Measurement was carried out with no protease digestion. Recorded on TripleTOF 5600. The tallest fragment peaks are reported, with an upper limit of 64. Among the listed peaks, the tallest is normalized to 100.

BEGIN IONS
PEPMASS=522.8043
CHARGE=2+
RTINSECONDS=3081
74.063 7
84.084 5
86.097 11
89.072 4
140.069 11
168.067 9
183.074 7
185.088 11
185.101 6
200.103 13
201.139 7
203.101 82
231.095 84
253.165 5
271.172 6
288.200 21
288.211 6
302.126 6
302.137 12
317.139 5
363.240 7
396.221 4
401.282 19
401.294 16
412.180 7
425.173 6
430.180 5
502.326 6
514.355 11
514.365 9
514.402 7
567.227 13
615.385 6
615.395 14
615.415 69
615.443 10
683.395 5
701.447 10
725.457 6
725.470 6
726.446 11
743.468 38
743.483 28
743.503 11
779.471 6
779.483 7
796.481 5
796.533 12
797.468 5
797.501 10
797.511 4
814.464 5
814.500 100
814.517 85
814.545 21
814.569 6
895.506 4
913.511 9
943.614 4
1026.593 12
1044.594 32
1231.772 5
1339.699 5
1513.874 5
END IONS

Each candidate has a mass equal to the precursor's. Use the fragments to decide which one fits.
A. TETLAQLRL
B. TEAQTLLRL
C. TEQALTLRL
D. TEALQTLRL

B. b and y ions that find a matching peak: 5 for A, 10 for B, 8 for C and 8 for D.

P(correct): 99%
What each peak is:
  288.200 y2
  401.282 y3
  514.365 y4
  615.415 y5
  743.483 y6
  814.517 y7
  231.095 b2
  302.137 b3
  430.180 b4
  913.511 b8
  271.172 y2-NH3
  725.470 y6-H2O
  726.446 y6-NH3
  363.240 y6-H2O 2+
  796.481 y7-H2O
  797.501 y7-NH3
  412.180 b4-H2O
  895.506 b8-H2O
  203.101 a2
  1044.594 parent
  200.103 AQ internal
  86.097 immonium L/I